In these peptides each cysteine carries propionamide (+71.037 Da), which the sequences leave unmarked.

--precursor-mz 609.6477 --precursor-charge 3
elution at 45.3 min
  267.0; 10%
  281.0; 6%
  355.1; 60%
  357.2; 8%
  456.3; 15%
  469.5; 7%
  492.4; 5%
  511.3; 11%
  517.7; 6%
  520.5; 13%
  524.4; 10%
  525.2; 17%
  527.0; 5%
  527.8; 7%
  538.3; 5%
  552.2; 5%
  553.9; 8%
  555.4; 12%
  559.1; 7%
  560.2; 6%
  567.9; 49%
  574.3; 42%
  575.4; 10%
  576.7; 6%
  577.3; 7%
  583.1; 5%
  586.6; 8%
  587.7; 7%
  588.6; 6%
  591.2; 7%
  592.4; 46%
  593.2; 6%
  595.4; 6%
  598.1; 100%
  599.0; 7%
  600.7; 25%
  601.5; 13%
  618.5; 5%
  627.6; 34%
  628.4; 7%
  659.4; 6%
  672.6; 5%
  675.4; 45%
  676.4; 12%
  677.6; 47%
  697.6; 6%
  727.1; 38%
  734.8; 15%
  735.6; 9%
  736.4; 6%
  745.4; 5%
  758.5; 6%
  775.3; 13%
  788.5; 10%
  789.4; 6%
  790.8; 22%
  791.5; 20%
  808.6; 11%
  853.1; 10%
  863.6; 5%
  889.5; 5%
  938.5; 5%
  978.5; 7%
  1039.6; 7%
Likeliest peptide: NNQVVGYYTLTPGSVSK
Assignment confidence: 0.99
Modified residues: none
Molecular formula: C81H127N21O27
Monoisotopic mass: 1825.9210 Da
Precursor mass error: +0.1 ppm
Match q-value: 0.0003
Observed mass: 1825.921 Da
Stretches of unproven order: N1-Q3, G6-Y7, P12-K17
Peak identities: 574.3 [y6]; 675.4 [y7]; 788.5 [y8]; 889.5 [y9]; 527.0 [y10(2+)]; 357.2 [b3]; 456.3 [b4]; 555.4 [b5]; 775.3 [b7]; 938.5 [b8]; 1039.6 [b9]; 520.5 [b9(2+)]; 627.6 [b11(2+)]; 677.6 [y13-H2O(2+)]; 727.1 [y14-H2O(2+)]; 538.3 [b5-NH3]; 511.3 [b9-H2O(2+)]; 567.9 [b10-H2O(2+)]; 575.4 [y6 M+1]; 676.4 [y7 M+1]; 789.4 [y8 M+1]

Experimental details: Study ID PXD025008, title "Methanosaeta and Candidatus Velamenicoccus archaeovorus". Sample details: run type: fraction series; organism: Methanosaeta and Candidatus Velamenicoccus archaeovorus (enrichment culture); material: cells; medium: methanogenic medium with limonene as carbon source; extract: 10 000 S pellet (10kS cells); fraction: gel slice 10. Digestion enzyme: trypsin. Which instrument and fragmentation? LTQ Orbitrap Velos and CID. Expect fragment mass errors of up to 0.5 m/z.